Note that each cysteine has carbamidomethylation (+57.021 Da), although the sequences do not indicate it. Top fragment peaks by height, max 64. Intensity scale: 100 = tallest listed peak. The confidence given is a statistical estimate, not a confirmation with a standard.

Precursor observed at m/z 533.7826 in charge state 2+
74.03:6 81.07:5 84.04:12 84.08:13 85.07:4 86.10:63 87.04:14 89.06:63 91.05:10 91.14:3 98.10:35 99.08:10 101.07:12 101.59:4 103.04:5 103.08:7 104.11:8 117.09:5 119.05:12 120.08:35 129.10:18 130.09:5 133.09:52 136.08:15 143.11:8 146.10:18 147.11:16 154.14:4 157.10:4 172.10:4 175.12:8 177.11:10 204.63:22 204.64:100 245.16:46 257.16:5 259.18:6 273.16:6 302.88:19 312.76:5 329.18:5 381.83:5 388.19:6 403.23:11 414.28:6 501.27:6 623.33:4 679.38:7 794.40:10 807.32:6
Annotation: y1 147.11; y4 403.23; y6 679.38; y7 794.40; b2 273.16; b3 388.19; b4 501.27; y1-18 129.10; y1-17 130.09; y2-18 257.16; y3-17 329.18; a1 146.10; a2 245.16; immonium Q-17 84.04; immonium K-17 84.08; immonium L/I 86.10; immonium Q 101.07; immonium F 120.08; immonium Y 136.08
Candidate sequences: {"(+26)-FVDLYGAQK": 0.70}
Observed mass: 1065.551 Da

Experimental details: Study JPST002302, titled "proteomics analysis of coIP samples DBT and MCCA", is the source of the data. Biological source: Mus musculus. Sample details: genotype: wild type; treatment: IgG control pull-down. Protease for the digest: trypsin. How were the spectra acquired? On Q Exactive, using HCD.